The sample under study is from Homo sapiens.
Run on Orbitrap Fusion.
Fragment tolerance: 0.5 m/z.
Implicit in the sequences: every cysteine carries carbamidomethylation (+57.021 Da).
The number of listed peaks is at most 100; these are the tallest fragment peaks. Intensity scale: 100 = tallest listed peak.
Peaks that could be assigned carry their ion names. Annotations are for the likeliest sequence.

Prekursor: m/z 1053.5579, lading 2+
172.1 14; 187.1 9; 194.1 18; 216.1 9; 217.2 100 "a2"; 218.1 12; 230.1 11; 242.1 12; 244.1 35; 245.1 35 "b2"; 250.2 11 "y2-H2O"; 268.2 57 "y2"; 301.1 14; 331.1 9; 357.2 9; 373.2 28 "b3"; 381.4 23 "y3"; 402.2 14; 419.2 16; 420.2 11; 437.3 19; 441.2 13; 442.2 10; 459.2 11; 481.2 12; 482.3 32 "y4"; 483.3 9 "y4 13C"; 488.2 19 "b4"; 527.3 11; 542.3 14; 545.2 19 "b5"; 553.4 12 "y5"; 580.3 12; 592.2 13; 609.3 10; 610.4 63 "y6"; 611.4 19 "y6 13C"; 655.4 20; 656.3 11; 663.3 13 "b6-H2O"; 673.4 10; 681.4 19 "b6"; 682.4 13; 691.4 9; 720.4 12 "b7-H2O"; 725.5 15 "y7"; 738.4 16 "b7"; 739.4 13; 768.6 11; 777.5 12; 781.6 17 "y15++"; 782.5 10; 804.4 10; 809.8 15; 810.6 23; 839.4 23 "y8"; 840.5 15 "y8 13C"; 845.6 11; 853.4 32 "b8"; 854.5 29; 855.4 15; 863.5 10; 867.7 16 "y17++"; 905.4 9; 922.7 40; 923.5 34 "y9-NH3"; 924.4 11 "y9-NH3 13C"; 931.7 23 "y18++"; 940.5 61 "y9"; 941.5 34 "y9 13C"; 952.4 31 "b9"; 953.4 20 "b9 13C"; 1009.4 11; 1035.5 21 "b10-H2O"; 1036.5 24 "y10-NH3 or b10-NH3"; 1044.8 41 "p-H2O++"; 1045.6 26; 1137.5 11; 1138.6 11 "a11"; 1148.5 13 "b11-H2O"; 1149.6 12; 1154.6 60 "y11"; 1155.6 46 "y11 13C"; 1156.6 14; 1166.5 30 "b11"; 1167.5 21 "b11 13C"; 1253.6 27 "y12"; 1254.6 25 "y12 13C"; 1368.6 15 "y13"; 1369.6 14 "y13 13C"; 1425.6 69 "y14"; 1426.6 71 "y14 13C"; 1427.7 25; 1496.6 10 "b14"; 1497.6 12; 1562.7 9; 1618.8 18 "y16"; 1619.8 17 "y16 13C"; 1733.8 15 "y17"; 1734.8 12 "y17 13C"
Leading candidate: MIQDGK(+8)GDVTITNDGATILK(+8) [99%]
Modifications: a heavy SILAC label on K6 and a heavy SILAC label on K20
Theoretical neutral mass: 2105.1009 Da
Explained intensity: 66%
Cleavages seen: 16 of 19
Protein match: T-complex protein 1 subunit delta (CCT4, P50991)
Taxon: Homo sapiens
Observed mass: 2105.101 Da